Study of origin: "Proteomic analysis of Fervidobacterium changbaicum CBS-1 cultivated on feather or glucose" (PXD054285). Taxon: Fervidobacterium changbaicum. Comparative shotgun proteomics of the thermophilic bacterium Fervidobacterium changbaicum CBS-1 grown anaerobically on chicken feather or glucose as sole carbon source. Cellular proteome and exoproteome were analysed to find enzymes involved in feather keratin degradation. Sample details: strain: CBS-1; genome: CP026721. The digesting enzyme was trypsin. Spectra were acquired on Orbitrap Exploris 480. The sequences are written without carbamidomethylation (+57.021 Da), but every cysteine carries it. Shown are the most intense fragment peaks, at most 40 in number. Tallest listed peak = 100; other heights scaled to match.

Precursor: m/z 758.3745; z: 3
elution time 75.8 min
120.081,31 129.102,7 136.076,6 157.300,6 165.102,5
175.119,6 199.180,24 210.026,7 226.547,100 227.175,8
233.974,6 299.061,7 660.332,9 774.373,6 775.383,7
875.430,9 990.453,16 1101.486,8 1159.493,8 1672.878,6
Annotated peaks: y1 175.119, y5 660.332, y6 774.373, y7 875.430, y8 990.453, y9-NH3 1101.486, F immonium 120.081, Y immonium 136.076
Best match: FKYIIVDEFQDTNDLQER [very likely]
Modifications: none
Chemical formula: C102H153N25O34
Intensity explained: 32%
Backbone bonds with an ion: 5 of 17
Observed mass: 2272.102 Da